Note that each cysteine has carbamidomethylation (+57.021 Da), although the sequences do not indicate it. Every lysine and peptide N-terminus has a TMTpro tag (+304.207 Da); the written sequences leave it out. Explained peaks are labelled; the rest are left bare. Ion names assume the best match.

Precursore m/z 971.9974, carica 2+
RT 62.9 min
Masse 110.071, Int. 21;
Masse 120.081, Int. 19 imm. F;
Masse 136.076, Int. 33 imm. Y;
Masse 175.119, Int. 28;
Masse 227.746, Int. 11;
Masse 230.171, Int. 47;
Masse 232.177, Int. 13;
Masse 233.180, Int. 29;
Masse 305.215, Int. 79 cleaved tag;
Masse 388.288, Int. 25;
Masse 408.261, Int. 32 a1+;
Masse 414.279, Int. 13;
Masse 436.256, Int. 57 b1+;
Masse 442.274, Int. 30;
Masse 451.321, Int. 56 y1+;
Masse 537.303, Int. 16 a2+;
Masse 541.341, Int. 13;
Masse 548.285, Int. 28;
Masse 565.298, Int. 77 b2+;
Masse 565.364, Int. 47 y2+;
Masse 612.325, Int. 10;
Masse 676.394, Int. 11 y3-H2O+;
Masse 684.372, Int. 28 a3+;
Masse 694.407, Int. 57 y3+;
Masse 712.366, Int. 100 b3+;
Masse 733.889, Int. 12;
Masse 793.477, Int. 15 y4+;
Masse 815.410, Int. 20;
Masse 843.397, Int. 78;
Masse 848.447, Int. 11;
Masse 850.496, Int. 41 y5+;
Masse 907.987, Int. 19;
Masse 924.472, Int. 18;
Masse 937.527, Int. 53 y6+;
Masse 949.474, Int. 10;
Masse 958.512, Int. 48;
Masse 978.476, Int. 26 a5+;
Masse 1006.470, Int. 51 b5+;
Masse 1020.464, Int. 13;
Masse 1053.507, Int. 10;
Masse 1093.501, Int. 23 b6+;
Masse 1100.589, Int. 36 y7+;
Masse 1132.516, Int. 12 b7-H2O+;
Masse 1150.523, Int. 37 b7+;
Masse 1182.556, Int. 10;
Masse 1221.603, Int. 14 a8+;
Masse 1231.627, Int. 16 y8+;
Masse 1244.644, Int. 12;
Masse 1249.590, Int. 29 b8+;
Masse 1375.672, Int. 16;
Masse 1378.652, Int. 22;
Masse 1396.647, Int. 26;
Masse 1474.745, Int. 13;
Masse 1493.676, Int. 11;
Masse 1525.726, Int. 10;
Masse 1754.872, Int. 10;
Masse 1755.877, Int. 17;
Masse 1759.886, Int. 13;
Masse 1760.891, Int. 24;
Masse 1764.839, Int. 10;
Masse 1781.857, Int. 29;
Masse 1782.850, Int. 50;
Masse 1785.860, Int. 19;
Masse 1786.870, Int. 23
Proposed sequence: MEFMYSGVENK 0.99
Molecular formula: C74[13C]14H137N15[15N]4O25S2
Theoretical neutral mass: 1941.9826 Da
Precursor error: -1.2 ppm
Protein match: Integrator complex subunit 4 (INTS4, Q96HW7)
Residues: 707-717
Taxon: Homo sapiens
Stretches of unproven order: none

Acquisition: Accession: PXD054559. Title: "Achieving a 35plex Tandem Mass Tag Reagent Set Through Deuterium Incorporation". Biological source: Homo sapiens. Recorded for this sample: material: cells. Protein cleavage by trypsin. Which fragmentation method? HCD.